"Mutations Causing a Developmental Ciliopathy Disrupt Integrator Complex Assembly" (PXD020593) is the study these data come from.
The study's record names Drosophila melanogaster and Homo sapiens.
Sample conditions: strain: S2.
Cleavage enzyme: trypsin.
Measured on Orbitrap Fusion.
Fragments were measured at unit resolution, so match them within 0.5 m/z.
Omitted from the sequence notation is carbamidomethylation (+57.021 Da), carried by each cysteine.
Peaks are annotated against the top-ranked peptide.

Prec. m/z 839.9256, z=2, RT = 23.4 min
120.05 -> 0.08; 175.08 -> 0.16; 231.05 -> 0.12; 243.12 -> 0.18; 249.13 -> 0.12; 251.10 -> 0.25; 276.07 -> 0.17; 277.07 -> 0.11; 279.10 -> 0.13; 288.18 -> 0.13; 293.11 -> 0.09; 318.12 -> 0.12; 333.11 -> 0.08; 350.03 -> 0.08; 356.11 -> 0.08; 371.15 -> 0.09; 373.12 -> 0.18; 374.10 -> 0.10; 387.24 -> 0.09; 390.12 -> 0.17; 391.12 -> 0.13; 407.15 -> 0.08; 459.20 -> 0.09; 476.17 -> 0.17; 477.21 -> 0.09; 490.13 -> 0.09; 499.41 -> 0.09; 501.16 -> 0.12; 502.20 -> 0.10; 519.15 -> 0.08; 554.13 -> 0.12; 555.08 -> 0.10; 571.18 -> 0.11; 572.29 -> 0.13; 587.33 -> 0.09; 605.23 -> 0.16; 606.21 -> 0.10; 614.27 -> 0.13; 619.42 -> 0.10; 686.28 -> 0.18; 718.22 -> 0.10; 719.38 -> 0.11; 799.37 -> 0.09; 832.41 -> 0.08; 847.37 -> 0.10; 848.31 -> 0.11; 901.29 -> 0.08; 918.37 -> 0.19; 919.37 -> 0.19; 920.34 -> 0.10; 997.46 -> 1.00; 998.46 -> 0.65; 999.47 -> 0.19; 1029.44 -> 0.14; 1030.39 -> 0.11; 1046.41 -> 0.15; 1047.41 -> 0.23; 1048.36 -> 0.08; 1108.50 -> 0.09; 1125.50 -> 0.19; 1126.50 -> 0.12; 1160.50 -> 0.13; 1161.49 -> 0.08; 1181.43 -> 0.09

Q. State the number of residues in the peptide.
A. The peptide has 15 residues.

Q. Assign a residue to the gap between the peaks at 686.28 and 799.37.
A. Observed 113.09, residue mass 113.08, matched to leucine or isoleucine (L/I).

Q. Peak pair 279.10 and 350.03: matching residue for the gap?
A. Observed 70.93, residue mass 71.04, matched to alanine (A).

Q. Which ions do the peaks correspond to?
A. 175.08 [y1 +R], 288.18 [y2 +L], 387.24 [y3 +V], 572.29 [y5 +NA], 686.28 [y6 +N], 799.37 [y7 +L], 997.46 [y9 +PT], 499.41 [y9 2+], 1125.50 [y10 +Q], 279.10 [b2 +MF], 350.03 [b3 +A], 407.15 [b4 +G], 554.13 [b5 +M[+15.9949]], 333.11 [b3-NH3], 251.10 [a2], 120.05 [imm(F)], 998.46 [y9 13C], 1126.50 [y10 13C]

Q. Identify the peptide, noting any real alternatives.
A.
1) MFAGM[+15.9949]QPTLNNAVLR (almost certain)

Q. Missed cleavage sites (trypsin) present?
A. No missed sites.